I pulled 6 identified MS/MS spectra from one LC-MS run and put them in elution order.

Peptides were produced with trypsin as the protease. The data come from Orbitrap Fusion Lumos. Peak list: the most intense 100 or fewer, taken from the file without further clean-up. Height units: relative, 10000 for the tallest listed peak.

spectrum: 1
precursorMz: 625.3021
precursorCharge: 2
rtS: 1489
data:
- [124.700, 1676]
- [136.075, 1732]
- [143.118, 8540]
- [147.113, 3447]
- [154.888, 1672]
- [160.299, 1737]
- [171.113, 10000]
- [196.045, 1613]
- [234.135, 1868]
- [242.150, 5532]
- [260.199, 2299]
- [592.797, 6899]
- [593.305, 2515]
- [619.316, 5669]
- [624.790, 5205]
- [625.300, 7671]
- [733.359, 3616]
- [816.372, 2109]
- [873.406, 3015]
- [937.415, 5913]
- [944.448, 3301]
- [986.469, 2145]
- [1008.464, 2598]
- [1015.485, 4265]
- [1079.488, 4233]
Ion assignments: 147.11: y1 +K; 260.20: y2 +I; 619.32: y5 +PM[+15.9949]D; 733.36: y6 +N; 937.42: y8 +GM[+15.9949]; 1008.46: y9 +A; 1079.49: y10 +A; 171.11: b2 +AV; 242.15: b3 +A; 944.45: y9-CH4SO; 1015.49: y10-CH4SO; 143.12: a2; 593.31: prec-CH4SO++; 625.30: prec++
Call: AVAAGM[+15.9949]NPM[+15.9949]DIK
Chance of being right: 99%

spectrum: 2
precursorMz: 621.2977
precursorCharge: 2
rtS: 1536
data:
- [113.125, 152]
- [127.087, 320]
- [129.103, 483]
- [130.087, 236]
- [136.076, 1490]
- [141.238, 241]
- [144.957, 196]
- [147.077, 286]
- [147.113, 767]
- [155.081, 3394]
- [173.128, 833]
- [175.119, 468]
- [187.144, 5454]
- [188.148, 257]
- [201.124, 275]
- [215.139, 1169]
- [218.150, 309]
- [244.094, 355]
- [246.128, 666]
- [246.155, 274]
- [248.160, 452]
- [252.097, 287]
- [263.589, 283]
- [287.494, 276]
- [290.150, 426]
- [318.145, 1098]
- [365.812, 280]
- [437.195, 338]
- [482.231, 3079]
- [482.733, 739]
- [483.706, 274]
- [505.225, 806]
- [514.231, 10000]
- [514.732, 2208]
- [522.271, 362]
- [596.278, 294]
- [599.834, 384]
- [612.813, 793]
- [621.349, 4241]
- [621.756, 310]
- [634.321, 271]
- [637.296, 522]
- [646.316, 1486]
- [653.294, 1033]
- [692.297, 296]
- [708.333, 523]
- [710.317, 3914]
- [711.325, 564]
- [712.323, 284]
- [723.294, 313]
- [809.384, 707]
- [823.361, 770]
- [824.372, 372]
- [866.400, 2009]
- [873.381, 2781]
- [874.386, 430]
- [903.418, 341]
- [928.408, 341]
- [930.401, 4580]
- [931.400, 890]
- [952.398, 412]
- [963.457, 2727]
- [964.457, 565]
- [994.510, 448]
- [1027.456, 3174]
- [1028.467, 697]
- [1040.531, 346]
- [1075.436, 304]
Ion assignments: 147.11: y1 +K; 218.15: y2 +A; 596.28: y6; 653.29: y7 +G; 710.32: y8 +G; 873.38: y9 +Y; 437.20: y9++; 930.40: y10 +G; 1027.46: y11 +P; 514.23: y11++; 215.14: b2 +TI; 646.32: b7; 129.10: y1-H2O; 130.09: y1-NH3; 201.12: y2-NH3; 318.15: y7-H2O++; 809.38: y9-CH4SO; 866.40: y10-CH4SO; 963.46: y11-CH4SO; 482.23: y11-CH4SO++; 505.23: y11-H2O++; 187.14: a2; 127.09: int. PG-CO; 155.08: int. PG; 136.08: immonium Y; 188.15: a2 13C; 482.73: y11-CH4SO++ 13C; 514.73: y11++ 13C; 711.33: y8 13C; 712.32: y8 13C2; 874.39: y9 13C; 931.40: y10 13C; 964.46: y11-CH4SO 13C; 1028.47: y11 13C
Call: TIPGYGGGM[+15.9949]SSAK
Chance of being right: 99%

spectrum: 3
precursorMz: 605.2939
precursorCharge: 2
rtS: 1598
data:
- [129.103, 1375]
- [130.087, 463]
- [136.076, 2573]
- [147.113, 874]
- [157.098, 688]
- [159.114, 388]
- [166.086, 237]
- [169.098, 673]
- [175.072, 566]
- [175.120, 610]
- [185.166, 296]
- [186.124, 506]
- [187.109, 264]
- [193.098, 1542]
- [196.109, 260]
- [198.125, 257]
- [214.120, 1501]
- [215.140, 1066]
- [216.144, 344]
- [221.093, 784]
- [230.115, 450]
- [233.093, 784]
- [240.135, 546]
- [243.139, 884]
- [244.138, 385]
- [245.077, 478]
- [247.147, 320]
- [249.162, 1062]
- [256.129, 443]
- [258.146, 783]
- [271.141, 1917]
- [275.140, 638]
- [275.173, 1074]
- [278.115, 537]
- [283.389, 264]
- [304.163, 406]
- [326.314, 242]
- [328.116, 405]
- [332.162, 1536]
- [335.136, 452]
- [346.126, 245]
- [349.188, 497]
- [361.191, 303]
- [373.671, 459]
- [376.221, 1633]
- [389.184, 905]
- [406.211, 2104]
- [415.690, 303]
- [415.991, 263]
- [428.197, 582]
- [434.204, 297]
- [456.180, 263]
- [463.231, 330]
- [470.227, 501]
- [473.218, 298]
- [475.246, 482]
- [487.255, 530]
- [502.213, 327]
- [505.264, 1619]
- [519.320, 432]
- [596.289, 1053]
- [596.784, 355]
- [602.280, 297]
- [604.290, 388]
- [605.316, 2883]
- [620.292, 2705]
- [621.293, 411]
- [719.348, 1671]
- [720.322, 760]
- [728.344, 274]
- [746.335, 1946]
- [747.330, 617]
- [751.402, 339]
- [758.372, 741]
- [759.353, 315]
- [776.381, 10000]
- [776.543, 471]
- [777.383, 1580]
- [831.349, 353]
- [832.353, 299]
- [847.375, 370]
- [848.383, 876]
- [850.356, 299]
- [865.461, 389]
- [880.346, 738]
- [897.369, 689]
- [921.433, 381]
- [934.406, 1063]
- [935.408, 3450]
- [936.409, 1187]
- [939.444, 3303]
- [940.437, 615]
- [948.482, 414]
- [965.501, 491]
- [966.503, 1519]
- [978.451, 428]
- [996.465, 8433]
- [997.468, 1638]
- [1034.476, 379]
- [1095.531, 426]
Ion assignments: 147.11: y1 +K; 275.17: y2 +Q; 376.22: y3 +T; 505.26: y4 +E; 620.29: y5 +D; 776.38: y7 +GV; 939.44: y8 +Y; 470.23: y8++; 996.47: y9 +G; 1095.53: y10 +V; 214.12: b3 +GGV; 271.14: b4 +G; 434.20: b5 +Y; 935.41: b10; 129.10: y1-H2O; 130.09: y1-NH3; 258.15: y2-NH3; 487.26: y4-H2O; 602.28: y5-H2O; 758.37: y7-H2O; 759.35: y7-NH3; 921.43: y8-H2O; 978.45: y9-H2O; 196.11: b3-H2O; 473.22: b6-H2O; 186.12: a3; 406.21: a5; 596.29: prec-H2O++; 157.10: int. GV; 193.10: int. GY-CO; 221.09: int. GY; 230.12: int. TQ; 245.08: int. DE; 278.12: int. GYG; 328.12: int. DET-H2O; 346.13: int. DET; 136.08: immonium Y; 621.29: y5 13C; 777.38: y7 13C; 936.41: b10 13C; 997.47: y9 13C
Call: GGVGYGVDETQK
Chance of being right: 99%

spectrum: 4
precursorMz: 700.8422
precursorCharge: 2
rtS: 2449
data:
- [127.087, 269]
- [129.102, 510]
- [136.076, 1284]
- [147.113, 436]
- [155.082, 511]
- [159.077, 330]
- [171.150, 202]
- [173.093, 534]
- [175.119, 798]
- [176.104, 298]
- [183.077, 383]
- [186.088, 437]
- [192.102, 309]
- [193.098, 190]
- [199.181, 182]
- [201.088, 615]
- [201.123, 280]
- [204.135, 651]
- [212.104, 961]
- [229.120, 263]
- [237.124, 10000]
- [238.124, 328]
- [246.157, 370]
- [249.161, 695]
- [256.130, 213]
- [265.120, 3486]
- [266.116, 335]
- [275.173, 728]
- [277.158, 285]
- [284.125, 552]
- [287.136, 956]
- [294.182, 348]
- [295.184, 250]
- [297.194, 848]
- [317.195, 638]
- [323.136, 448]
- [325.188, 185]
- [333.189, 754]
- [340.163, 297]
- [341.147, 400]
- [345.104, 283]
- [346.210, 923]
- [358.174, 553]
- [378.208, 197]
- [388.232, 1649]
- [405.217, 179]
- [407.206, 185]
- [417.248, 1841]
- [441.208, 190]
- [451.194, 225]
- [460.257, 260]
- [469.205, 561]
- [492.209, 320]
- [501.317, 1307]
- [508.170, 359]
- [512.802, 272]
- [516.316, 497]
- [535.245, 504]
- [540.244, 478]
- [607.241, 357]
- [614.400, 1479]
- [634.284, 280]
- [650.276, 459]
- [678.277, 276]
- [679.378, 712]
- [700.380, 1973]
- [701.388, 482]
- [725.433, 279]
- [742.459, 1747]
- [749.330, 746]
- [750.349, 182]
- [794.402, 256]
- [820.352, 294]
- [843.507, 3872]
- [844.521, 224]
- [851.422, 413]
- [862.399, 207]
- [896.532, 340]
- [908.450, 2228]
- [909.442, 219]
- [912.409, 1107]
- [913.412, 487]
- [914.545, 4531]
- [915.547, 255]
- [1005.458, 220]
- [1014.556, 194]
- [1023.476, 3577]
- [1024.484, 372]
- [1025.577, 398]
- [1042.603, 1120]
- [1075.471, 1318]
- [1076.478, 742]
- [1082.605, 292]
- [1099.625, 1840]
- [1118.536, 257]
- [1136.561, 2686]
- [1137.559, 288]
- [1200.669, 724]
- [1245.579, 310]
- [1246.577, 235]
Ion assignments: 147.11: y1 +K; 204.14: y2 +G; 275.17: y3 +A; 346.21: y4 +A; 417.25: y5 +A; 516.32: y6 +V; 679.38: y7 +Y; 794.40: y8 +D; 851.42: y9 +G; 908.45: y10 +G; 1023.48: y11 +D; 1136.56: y12 +L; 265.12: b2 +TY; 378.21: b3 +L; 129.10: y1-H2O; 1005.46: y11-H2O; 237.12: a2; 345.10: int. DGGD; 405.22: int. YVAA; 136.08: immonium Y; 1024.48: y11 13C; 1137.56: y12 13C
Call: TYLDGGDYVAAAGK
Chance of being right: 99%

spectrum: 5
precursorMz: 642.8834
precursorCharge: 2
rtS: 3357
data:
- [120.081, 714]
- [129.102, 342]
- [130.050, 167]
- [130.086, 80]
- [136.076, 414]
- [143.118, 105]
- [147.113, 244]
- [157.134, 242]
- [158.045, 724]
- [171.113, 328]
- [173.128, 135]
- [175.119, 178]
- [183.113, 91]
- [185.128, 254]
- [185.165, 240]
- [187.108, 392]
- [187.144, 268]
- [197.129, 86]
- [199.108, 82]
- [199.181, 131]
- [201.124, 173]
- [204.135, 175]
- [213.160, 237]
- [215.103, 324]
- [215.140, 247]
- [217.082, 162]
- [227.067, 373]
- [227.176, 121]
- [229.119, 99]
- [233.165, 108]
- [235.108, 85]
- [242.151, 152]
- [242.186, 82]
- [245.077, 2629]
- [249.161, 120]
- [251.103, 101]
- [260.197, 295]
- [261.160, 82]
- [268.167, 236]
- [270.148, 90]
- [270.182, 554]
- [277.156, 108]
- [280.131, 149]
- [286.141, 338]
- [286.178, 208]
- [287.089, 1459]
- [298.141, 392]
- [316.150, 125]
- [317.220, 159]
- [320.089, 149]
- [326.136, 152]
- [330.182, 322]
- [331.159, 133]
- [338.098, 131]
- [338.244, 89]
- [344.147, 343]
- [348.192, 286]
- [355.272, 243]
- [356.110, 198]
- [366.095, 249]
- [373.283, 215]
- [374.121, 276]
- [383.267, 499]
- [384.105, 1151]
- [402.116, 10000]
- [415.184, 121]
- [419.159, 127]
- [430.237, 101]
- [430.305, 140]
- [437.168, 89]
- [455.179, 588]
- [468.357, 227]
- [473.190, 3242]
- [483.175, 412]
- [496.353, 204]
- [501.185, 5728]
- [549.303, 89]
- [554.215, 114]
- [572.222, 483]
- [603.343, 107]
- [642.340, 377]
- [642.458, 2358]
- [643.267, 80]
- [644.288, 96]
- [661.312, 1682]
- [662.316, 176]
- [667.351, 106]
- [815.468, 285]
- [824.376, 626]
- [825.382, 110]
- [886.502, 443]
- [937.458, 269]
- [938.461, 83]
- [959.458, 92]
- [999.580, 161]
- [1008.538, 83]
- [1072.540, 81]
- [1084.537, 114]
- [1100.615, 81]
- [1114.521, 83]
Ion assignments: 147.11: y1 +K; 204.14: y2 +G; 317.22: y3 +I; 430.31: y4 +L; 815.47: y8; 886.50: y9 +A; 999.58: y10 +L; 185.13: b2 +AL; 286.18: b3 +T; 129.10: y1-H2O; 130.09: y1-NH3; 187.11: y2-NH3; 268.17: b3-H2O; 157.13: a2
Call: ALTLAGNDVLIGK
Chance of being right: 90%

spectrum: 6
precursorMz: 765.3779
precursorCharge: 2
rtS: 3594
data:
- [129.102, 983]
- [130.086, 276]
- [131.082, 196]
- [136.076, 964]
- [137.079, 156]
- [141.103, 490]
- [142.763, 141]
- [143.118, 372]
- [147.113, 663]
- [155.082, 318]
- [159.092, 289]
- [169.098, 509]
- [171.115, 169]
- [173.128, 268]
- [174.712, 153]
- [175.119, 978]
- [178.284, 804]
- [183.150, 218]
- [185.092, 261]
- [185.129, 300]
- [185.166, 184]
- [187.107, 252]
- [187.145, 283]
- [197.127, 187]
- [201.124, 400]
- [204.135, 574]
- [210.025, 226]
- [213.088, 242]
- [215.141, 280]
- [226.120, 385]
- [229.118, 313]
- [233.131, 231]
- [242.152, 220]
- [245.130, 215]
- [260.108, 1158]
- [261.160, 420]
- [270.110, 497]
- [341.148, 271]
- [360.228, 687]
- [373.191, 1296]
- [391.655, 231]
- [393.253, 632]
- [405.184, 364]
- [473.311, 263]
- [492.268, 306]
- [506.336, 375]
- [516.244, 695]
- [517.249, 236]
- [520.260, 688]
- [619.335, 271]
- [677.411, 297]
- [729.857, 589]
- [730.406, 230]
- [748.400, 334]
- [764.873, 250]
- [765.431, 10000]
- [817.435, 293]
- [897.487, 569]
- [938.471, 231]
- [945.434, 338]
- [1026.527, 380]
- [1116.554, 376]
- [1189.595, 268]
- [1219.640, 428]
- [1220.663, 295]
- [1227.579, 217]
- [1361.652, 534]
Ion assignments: 147.11: y1 +K; 204.14: y2 +G; 360.23: y4 +GV; 473.31: y5 +L; 677.41: y7 +GF; 897.49: y9 +GY; 1026.53: y10 +E; 1189.60: y11 +Y; 1361.65: y13 +GD; 729.86: y14++ +P; 169.10: b2 +AP; 226.12: b3 +G; 341.15: b4 +D; 129.10: y1-H2O; 130.09: y1-NH3; 187.11: y2-NH3; 141.10: a2; 270.11: int. PGD; 136.08: immonium Y; 137.08: immonium Y 13C
Call: APGDYEGYGFLGVGK
Chance of being right: 90%